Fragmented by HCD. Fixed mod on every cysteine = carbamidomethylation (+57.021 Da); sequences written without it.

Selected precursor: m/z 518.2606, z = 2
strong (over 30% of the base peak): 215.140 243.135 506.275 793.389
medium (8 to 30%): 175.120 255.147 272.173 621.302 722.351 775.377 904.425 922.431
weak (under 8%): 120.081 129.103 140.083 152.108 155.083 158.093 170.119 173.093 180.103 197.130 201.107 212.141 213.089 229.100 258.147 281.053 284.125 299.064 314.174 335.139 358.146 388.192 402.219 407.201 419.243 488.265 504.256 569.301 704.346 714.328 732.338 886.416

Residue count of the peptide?
9 residues in total.

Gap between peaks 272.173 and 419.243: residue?
Observed difference: 147.070. Matching residue: phenylalanine (F). Residue mass: 147.068.

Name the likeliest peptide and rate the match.
LEATDSFPR [99%]

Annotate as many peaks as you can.
* 120.081 = Imm-F
* 155.083 = internal AT-H2O
* 158.093 = y1-NH3
* 173.093 = internal AT
* 175.120 = y1
* 215.140 = a2
* 243.135 = b2
* 255.147 = y2-NH3
* 272.173 = y2
* 314.174 = b3
* 388.192 = y7-H2O++
* 402.219 = y3-NH3
* 419.243 = y3
* 488.265 = y4-H2O
* 506.275 = y4
* 621.302 = y5
* 704.346 = y6-H2O
* 722.351 = y6
* 775.377 = y7-H2O
* 793.389 = y7
* 904.425 = y8-H2O
* 922.431 = y8

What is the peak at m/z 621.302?
For m/z 621.302, the assignment is y5: the last 5 residues (DSFPR), charge 1+.

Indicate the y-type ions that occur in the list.
y1, y2, y3, y4, y5, y6, y7 and y8.

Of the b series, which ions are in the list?
b2 and b3.